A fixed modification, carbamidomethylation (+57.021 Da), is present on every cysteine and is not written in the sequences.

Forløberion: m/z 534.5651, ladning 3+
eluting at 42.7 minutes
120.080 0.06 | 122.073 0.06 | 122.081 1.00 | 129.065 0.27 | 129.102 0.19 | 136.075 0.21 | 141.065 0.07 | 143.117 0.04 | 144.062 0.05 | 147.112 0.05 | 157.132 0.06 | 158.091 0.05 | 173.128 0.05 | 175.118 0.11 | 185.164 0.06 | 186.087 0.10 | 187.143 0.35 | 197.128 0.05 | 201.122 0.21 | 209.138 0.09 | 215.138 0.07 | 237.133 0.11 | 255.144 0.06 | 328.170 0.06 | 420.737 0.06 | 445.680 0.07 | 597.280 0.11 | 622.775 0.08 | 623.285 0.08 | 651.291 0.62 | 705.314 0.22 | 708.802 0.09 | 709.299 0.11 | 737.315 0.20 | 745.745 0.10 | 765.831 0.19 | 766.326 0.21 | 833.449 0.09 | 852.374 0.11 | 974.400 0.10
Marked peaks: y1+ +R 175.118; y5+ 705.314; y8+ +PGD 974.400; y11++ +GGR 622.775; y12++ +G 651.291; y13++ +D 708.802; y14++ +G 737.315; y15++ +G 765.831; b2+ +AG 129.065; b3+ +G 186.087; y2-NH3+ 255.144; a3+ 158.091; int GGGR 328.170; y13++ M+1 709.299; y15++ M+1 766.326
Top candidate: AGGDGGGRPGDWSCPR (0.99)
Mods: only the fixed ones
Elemental formula: C64H96N24O23S
Share of listed intensity explained: 42%
Cleavages seen: 8 of 15
Precursor neutral mass: 1600.673 Da
Order taken from the database: G6-R8, P9-D11, W12-P15

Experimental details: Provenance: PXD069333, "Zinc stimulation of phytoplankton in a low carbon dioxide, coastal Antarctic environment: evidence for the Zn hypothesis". Recorded for this sample: organism: marine phytoplankton community (marine metagenome); material: seawater particulate biomass on GFF filter; setting: coastal Antarctic surface ocean, shipboard incubation. Enzymatic digestion was performed using trypsin. Spectra from Orbitrap Fusion.